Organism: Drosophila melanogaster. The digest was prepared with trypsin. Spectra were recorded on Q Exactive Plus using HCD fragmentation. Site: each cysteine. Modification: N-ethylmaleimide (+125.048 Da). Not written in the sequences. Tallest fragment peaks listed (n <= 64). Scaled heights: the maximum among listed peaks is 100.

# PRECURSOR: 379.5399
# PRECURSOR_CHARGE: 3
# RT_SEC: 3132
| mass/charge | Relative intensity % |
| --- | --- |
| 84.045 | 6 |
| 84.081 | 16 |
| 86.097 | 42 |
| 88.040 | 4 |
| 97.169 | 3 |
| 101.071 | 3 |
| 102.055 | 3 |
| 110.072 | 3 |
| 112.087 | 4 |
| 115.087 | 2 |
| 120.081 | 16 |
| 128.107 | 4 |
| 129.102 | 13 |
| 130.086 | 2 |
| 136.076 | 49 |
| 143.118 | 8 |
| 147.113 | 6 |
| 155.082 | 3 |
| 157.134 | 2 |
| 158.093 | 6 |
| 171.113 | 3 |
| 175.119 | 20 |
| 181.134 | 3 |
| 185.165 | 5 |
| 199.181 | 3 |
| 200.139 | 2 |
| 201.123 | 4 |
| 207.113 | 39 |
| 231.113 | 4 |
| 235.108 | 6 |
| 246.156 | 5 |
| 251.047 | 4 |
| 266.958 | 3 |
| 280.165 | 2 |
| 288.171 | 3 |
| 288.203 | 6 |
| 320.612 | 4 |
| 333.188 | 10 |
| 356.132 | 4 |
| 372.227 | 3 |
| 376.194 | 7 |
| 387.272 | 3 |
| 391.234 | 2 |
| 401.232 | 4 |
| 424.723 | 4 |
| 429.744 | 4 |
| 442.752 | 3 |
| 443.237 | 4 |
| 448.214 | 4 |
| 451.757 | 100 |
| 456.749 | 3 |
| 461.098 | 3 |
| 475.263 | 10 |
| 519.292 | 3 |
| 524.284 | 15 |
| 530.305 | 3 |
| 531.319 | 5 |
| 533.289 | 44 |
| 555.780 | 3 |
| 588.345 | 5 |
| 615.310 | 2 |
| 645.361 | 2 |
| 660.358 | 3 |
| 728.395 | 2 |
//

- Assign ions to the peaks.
  imm E-H2O at 84.045, imm L/I at 86.097, imm E at 102.055, imm R-NH3 at 112.087, imm Y at 136.076, y1-NH3 at 158.093, y1 at 175.119, a2 at 207.113, b2 at 235.108, y2 at 288.203, y3 at 387.272, y6^2 at 401.232, y7-H2O^2 at 442.752, y7^2 at 451.757, y8-H2O^2 at 524.284, y8^2 at 533.289, y5 at 645.361

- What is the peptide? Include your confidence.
  AYTREEVLR (almost certain, 99%)